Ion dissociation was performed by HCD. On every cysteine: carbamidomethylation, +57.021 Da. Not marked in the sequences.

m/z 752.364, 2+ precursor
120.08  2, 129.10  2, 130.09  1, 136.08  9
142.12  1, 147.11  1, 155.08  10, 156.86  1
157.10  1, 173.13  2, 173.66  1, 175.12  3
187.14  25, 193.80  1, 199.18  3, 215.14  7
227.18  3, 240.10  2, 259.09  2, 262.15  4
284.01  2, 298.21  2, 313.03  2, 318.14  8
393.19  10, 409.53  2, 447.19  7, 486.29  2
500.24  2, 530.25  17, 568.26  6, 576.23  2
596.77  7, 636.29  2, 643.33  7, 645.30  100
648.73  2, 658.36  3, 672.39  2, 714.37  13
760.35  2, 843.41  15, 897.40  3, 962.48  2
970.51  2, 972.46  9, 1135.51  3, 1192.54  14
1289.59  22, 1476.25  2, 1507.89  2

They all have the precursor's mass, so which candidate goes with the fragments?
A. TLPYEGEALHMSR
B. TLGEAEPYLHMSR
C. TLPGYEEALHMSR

It is C, TLPGYEEALHMSR.

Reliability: secure, 99%
Identified fragments:
136.08: imm(Y)
155.08: internal PG
175.12: y1
187.14: a2
215.14: b2
259.09: internal EE
262.15: y2
318.14: internal PGY
393.19: y3
447.19: internal PGYE
530.25: y4
568.26: y9^2
576.23: internal PGYEE
596.77: y10^2
636.29: y11-H2O^2
643.33: y5
645.30: y11^2
714.37: y6
843.41: y7
972.46: y8
1135.51: y9
1192.54: y10
1289.59: y11